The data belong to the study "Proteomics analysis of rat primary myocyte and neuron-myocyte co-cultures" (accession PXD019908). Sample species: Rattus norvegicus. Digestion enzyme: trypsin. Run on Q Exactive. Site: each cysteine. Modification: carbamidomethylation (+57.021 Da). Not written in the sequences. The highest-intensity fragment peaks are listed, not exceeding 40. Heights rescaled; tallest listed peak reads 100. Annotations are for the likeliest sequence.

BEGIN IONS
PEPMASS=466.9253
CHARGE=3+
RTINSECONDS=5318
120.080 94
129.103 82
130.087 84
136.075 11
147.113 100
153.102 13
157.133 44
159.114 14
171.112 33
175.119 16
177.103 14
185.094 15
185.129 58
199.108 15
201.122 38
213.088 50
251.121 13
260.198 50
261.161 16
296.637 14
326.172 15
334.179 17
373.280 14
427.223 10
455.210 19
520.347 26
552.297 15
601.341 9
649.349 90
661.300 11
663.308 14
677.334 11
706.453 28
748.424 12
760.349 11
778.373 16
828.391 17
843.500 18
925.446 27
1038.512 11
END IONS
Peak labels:
| m/z | ion |
|---|---|
| 120.08 | immonium F |
| 129.10 | y1-18 |
| 130.09 | y1-17 |
| 147.11 | y1 |
| 171.11 | a2 |
| 185.09 | internal PD-28 |
| 199.11 | b2 |
| 213.09 | internal PD |
| 260.20 | y2 |
| 261.16 | internal FL |
| 326.17 | internal PDL |
| 334.18 | internal SVF |
| 373.28 | y3 |
| 427.22 | b4 |
| 520.35 | y4 |
| 649.35 | y11(2+) |
| 706.45 | y6 |
| 843.50 | y7 |
Best hit: TPDLEHSVFLLK 0.99
Modifications: none; Chemical formula: C65H103N15O19; Calculated monoisotopic mass: 1397.7555 Da; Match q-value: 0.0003; Measured neutral mass: 1397.754 Da